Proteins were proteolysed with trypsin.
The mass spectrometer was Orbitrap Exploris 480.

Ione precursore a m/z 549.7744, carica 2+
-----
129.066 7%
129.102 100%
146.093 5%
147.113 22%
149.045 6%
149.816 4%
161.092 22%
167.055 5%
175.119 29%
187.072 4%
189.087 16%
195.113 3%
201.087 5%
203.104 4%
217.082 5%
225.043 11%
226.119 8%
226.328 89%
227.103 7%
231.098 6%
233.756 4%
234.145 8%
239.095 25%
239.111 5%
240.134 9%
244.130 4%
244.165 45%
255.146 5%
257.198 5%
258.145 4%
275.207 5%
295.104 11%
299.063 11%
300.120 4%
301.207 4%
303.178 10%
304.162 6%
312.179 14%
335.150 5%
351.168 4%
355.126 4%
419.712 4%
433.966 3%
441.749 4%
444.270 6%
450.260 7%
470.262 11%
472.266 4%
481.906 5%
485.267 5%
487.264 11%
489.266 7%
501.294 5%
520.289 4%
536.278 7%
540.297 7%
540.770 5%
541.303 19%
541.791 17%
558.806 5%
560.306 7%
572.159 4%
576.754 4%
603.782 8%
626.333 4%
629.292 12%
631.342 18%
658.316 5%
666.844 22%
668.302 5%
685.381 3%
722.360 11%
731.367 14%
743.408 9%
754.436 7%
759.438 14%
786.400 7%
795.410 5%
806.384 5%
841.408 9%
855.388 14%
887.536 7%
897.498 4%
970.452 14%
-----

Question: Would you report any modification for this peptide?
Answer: No reportable modification.

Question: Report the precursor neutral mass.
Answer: Computed: 1097.534 Da. Method: (m/z − 1.00728) × 2.

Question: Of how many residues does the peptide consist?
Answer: 9 residues long.

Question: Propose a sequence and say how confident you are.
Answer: KEDQQPEPK 0.99

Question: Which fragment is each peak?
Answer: {"129.102": "y1-18", "147.113": "y1", "240.134": "b2-18", "244.165": "y2", "258.145": "b2", "470.262": "y4", "540.770": "prec-18^2", "629.292": "b5", "841.408": "y7", "855.388": "b7", "970.452": "y8"}

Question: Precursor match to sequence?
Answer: The deviation from the calculated m/z of 549.7749 is -1.0 ppm.

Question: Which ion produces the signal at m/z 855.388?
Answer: Ion: b7. m/z: 855.388. Corresponds to the first 7 residues (KEDQQPE), charge 1+.